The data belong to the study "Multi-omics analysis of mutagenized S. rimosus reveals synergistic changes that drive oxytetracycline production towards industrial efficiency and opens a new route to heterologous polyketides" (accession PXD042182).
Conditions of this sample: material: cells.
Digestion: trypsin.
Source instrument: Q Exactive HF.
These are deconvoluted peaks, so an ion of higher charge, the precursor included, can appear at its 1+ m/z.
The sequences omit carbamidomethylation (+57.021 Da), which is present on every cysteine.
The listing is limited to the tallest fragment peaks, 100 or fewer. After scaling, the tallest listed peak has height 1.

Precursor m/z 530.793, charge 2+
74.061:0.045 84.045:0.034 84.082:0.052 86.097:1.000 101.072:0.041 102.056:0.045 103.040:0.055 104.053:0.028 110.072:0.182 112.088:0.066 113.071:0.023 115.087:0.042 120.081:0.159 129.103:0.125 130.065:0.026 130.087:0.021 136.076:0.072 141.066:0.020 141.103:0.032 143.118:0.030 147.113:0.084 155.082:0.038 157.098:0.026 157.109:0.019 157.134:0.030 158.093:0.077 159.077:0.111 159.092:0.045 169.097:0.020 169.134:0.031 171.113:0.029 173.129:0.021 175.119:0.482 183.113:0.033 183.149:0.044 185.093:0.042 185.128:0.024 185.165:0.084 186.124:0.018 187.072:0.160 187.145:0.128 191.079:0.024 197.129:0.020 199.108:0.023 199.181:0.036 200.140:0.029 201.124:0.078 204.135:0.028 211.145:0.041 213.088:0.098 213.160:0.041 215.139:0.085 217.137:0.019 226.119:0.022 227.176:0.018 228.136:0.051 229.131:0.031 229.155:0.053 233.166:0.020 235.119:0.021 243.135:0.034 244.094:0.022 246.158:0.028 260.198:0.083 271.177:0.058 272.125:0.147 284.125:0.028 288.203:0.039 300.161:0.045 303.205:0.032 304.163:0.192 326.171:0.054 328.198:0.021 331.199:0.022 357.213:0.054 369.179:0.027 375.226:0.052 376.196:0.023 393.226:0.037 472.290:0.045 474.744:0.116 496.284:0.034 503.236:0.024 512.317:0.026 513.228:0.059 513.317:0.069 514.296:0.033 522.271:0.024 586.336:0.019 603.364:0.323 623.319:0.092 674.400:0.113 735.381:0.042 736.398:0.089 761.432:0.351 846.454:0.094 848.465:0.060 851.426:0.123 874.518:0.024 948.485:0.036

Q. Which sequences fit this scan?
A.
#1 DALSAPLFAR	almost certain

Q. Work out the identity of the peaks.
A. y1 175.119, y2 246.158, y3 393.226, y5 603.364, y6 674.400, y7 761.432, y8 874.518, b2 187.072, y1-18 157.109, y1-17 158.093, y2-17 229.131, y3-17 376.196, y5-17 586.336, b4-18 369.179, a2 159.077, internal-AP-28 141.103, internal-AL-28 157.134, internal-AP 169.097, internal-LS-28 173.129, internal-LS-18 183.113, internal-PL-28 183.149, internal-AL 185.128, internal-LS 201.124, internal-PL 211.145, imm(L/I) 86.097, imm(R-17) 112.088, imm(F) 120.081

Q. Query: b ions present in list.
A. b2.

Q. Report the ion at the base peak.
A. m/z 86.097 is imm(L/I): the immonium ion of leucine or isoleucine.